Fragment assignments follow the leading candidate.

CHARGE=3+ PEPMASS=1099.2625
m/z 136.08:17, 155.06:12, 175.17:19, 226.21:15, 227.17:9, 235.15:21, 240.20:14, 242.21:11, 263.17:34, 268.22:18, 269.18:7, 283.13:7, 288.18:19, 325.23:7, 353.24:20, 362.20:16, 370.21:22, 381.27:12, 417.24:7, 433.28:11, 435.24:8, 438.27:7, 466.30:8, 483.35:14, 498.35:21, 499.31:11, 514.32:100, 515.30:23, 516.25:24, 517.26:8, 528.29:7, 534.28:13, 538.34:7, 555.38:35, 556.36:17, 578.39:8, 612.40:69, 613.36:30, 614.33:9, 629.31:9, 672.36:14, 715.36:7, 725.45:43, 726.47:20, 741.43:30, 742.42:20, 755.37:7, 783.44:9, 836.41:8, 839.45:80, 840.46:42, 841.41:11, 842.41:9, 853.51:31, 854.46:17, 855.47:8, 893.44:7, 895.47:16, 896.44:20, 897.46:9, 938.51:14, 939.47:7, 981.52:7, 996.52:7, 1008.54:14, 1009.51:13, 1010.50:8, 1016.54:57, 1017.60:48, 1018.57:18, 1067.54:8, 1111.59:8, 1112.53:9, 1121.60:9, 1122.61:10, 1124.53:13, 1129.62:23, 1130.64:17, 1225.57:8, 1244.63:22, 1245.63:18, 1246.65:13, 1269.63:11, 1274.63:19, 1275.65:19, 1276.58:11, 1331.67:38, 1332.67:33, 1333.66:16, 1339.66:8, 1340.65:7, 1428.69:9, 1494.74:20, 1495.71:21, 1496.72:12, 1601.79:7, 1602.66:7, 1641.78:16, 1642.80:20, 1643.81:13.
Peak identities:
136.08  immonium Y
175.17  y1
235.15  a2
263.17  b2
288.18  y2
362.20  b3
433.28  b4
498.35  y4
516.25  b5-H2O
517.26  b5-H2O 13C
534.28  b5
538.34  y5-NH3
555.38  y5
612.40  y6
715.36  b14++
725.45  y7
726.47  y7 13C
741.43  b7-H2O
839.45  b8-NH3
840.46  b8-NH3 13C
853.51  y8
854.46  y8 13C
1016.54  y9
1111.59  b11
1129.62  y10
1130.64  y10 13C
1244.63  y11
1245.63  y11 13C
1269.63  y23++
1274.63  b12
1275.65  b12 13C
1331.67  y12
1332.67  y12 13C
1428.69  b14
1494.74  y13
1641.78  y14
1642.80  y14 13C
Interpretation: VYVATPKPPGTYPGIIFYSDIYQLGGPIIR, very strong
PTMs: none | Formula: C159H239N35O41 | Error: -1.1 ppm | Share of listed intensity explained: 52% | Protein: Carboxymethylenebutenolidase (Tery_0392, Q119G4) | Protein positions: 19-48 | Precursor neutral mass: 3294.766 Da

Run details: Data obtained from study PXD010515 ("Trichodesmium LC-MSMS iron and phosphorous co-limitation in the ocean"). Taxonomy: Trichodesmium erythraeum IMS101. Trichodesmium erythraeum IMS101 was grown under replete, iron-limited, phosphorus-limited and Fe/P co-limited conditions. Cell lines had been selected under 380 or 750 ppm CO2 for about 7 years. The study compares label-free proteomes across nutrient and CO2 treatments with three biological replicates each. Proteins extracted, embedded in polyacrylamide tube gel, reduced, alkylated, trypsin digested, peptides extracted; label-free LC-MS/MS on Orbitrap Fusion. Recorded for this sample: strain: IMS101. Cleaved with trypsin. The data come from Orbitrap Fusion. Fragment tolerance: 0.5 m/z.